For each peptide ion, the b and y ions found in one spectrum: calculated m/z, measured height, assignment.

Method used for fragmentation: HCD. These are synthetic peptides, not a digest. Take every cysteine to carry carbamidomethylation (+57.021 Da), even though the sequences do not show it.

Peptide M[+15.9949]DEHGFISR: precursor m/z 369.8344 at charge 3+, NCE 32
175.1190|34 <y1>;
188.1212|2 <y3++>;
261.6554|1 <y4++>;
262.1510|100 <y2>;
265.0892|1 <b4++>;
358.6956|23 <y6++>;
375.2350|73 <y3>;
392.1122|7 <b3>;
423.2169|2 <y7++>;
480.7303|4 <y8++>;
522.3035|24 <y4>;
579.3250|67 <y5>;
716.3839|4 <y6>

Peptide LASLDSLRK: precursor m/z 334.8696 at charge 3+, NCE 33
147.1128|7 <y1>;
185.1284|8 <b2>;
252.1686|7 <y4++>;
303.2139|6 <y2>;
366.2242|5 <y6++>;
409.7402|4 <y7++>;
416.2980|10 <y3>;
503.3300|53 <y4>;
618.3569|100 <y5>;
731.4410|17 <y6>;
818.4730|12 <y7>

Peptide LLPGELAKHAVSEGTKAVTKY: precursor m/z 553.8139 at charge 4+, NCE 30
182.0812|11 <y1>;
227.1754|25 <b2>;
310.1761|6 <y2>;
355.2158|1 <y6++>;
411.2238|4 <y3>;
434.2504|4 <y8++>;
464.2490|9 <y13+++>;
510.2922|2 <y4>;
542.2877|3 <y10++>;
568.3210|2 <y16+++>;
581.3293|4 <y5>;
591.8219|2 <y11++>;
611.3353|3 <y17+++>;
627.3405|5 <y12++>;
630.3424|13 <y18+++>;
662.6934|100 <y19+++>;
695.8699|4 <y13++>;
700.3880|1 <y20+++>;
759.9174|1 <y14++>;
795.4359|3 <y15++>;
851.9780|2 <y16++>;
867.4935|1 <y8>;
945.0100|3 <y18++>;
1083.5681|3 <y10>

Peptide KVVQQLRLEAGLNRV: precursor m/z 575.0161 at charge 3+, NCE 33
118.0863|7 <y1>;
228.1707|6 <b2>;
274.1874|1 <y2>;
327.2391|3 <b3>;
426.7743|2 <b7++>;
514.3040|3 <y9++>;
547.8376|2 <b9++>;
558.3358|3 <y5>;
570.8460|6 <y10++>;
629.3729|6 <y6>;
634.8753|11 <y11++>;
668.4090|1 <b12++>;
698.9046|46 <y12++>;
748.4388|100 <y13++>;
758.4155|2 <y7>;
797.9730|48 <y14++>;
803.4810|5 <b14++>;
871.4996|2 <y8>

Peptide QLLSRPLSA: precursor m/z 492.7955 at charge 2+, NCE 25
177.0870|34 <y2>;
242.1499|25 <b2>;
355.2340|8 <b3>;
372.2242|14 <y7++>;
387.2238|19 <y4>;
543.3250|14 <y5>;
598.3671|4 <b5>;
630.3569|84 <y6>;
743.4410|100 <y7>;
856.5251|9 <y8>

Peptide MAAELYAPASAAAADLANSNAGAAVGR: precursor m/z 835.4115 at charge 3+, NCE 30
175.1190|7 <y1>;
203.0849|8 <b2>;
232.1404|49 <y2>;
274.1220|23 <b3>;
331.2088|16 <y3>;
402.2459|26 <y4>;
403.1646|21 <b4>;
473.2831|5 <y5>;
516.2487|16 <b5>;
530.3045|36 <y6>;
601.3416|16 <y7>;
679.3120|23 <b6>;
715.3846|30 <y8>;
750.3491|33 <b7>;
802.4166|51 <y9>;
916.4595|100 <y10>;
987.4966|89 <y11>;
1005.4710|5 <b10>;
1100.5807|23 <y12>;
1147.5452|10 <b12>;
1215.6077|32 <y13>;
1286.6448|25 <y14>;
1357.6819|12 <y15>;
1428.7190|5 <y16>

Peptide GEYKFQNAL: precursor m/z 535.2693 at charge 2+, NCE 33
132.1019|89 <y1>;
187.0713|100 <b2>;
203.1390|44 <y2>;
317.1819|10 <y3>;
350.1347|16 <b3>;
377.1819|11 <b6++>;
434.2034|13 <b7++>;
469.7220|11 <b8++>;
625.2980|22 <b5>;
720.4039|24 <y6>;
753.3566|75 <b6>;
867.3995|94 <b7>;
883.4672|36 <y7>;
938.4366|20 <b8>

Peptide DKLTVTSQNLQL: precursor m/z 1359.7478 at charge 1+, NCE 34
244.1292|55 <b2>;
260.1605|27 <y2>;
357.2133|71 <b3>;
373.2445|15 <y3>;
458.2609|100 <b4>;
557.3293|98 <b5>;
615.3461|15 <y5>;
658.3770|79 <b6>;
745.4091|32 <b7>;
873.4677|57 <b8>;
987.5106|86 <b9>;
1100.5946|73 <b10>;
1228.6532|31 <b11>

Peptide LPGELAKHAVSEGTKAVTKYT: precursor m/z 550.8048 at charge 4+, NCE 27
120.0655|9 <y1>;
211.1441|12 <b2>;
283.1288|15 <y2>;
397.2082|3 <b4>;
405.7396|3 <y7++>;
459.2638|3 <b9++>;
484.7742|9 <y9++>;
497.9316|27 <y14+++>;
508.7980|3 <b10++>;
512.2715|6 <y4>;
592.8115|6 <y11++>;
602.0036|6 <y17+++>;
611.3399|3 <y5>;
616.8353|3 <b12++>;
640.0301|9 <b19+++>;
642.3457|6 <y12++>;
645.0178|6 <y18+++>;
645.3461|6 <b13++>;
664.0250|64 <y19+++>;
677.8643|12 <y13++>;
682.3770|9 <y6>;
695.8699|6 <b14++>;
696.3759|100 <y20+++>;
709.4243|6 <b7>;
746.3937|6 <y14++>

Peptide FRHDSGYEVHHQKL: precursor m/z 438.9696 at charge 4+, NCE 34
132.1019|45 <y1>;
221.1215|47 <b3++>;
260.1969|26 <y2>;
263.1608|32 <y4++>;
278.6350|100 <b4++>;
304.1768|67 <b2>;
322.1510|62 <b5++>;
331.6903|15 <y5++>;
350.6617|48 <b6++>;
381.2245|11 <y6++>;
388.2554|11 <y3>;
410.1880|7 <b10+++>;
432.1934|38 <b7++>;
441.2357|51 <b3>;
445.7458|5 <y7++>;
455.8743|9 <b11+++>;
483.9005|3 <y12+++>;
496.7147|67 <b8++>;
498.5605|8 <b12+++>;
525.3143|41 <y4>;
527.2775|8 <y8++>;
541.2588|9 <b13+++>;
546.2489|10 <b9++>;
555.7881|13 <y9++>;
556.2626|43 <b4>;
599.3042|9 <y10++>;
614.7783|16 <b10++>;
643.2947|10 <b5>;
662.3733|19 <y5>;
683.3078|14 <b11++>;
700.3162|73 <b6>;
747.3371|5 <b12++>;
761.4417|7 <y6>;
863.3795|29 <b7>;
890.4843|7 <y7>;
992.4221|55 <b8>;
1091.4905|24 <b9>;
1228.5494|12 <b10>

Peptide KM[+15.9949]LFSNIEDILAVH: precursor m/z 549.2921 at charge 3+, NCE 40
156.0768|100 <y1>;
195.1145|1 <b3++>;
255.1452|32 <y2>;
276.1376|5 <b2>;
312.1647|3 <b5++>;
326.1823|24 <y3>;
389.2217|8 <b3>;
425.7282|1 <b7++>;
439.2664|21 <y4>;
536.2901|11 <b4>;
552.3504|6 <y5>;
623.3221|7 <b5>;
667.3774|12 <y6>;
737.3651|30 <b6>;
796.4199|6 <y7>;
850.4492|5 <b7>;
1094.5187|2 <b9>